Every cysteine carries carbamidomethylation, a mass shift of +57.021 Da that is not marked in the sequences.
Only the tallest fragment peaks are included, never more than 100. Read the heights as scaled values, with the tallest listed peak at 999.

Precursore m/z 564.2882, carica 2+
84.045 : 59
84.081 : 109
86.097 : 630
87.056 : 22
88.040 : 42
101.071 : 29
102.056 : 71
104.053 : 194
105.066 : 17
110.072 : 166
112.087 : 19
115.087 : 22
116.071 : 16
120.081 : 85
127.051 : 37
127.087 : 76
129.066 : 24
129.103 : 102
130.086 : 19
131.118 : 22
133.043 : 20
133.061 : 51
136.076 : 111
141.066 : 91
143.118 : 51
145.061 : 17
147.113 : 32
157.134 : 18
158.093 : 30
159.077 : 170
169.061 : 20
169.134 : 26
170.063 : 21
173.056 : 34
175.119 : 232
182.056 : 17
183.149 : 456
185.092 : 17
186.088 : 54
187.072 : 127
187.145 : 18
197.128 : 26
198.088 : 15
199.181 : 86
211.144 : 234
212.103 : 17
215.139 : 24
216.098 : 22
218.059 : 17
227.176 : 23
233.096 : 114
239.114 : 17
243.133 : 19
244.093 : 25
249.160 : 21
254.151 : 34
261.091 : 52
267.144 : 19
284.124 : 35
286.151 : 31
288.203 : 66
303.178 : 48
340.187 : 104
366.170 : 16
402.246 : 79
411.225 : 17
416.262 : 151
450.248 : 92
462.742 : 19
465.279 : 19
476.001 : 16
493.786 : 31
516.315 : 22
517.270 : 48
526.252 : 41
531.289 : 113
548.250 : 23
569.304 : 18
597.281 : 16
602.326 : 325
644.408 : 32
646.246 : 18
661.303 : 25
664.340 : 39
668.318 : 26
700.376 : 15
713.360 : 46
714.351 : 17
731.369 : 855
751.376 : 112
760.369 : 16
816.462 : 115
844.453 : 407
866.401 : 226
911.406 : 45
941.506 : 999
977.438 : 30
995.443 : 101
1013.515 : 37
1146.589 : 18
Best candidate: GEPLEADIQR, probability 99%
Molecular formula: C47H78N14O18; Theoretical neutral mass: 1126.5619 Da; Precursor mass error: -0.0 ppm; Explained intensity: 62%; Backbone bonds with an ion: 8 of 9; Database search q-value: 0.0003; Neutral mass: 1126.562 Da; Stretches of unproven order: G1-E2
Identified fragments: y1 at 175.119, y2 at 303.178, y3 at 416.262, y4 at 531.289, y5 at 602.326, y6 at 731.369, y7 at 844.453, y8 at 941.506, b2 at 187.072, b3 at 284.124, b5 at 526.252, y1-NH3 at 158.093, y2-NH3 at 286.151, y6-H2O at 713.360, y8-NH3++ at 462.742, b2-H2O at 169.061, a2 at 159.077, internal-PL-CO at 183.149, internal-PL at 211.144, internal-LE-CO at 215.139, internal-LE at 243.133, internal-EPL at 340.187, internal-PLEA at 411.225, imm(E-H2O) at 84.045, imm(L/I) at 86.097, imm(D) at 88.040, imm(Q) at 101.071, imm(E) at 102.056, imm(R-NH3) at 112.087

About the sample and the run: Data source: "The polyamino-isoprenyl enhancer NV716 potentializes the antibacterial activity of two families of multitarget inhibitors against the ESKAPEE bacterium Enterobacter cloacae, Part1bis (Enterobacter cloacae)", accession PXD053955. The sample is from Enterobacter cloacae. The sample: strain: ATCC 23355; material: cell lysate; extract: streptavidin enrichment of click-labelled proteins. Proteins were proteolysed with trypsin. Spectrometer: Q Exactive Plus. The peak lists were processed by MaxQuant, which moves fragments of known charge to their 1+ m/z.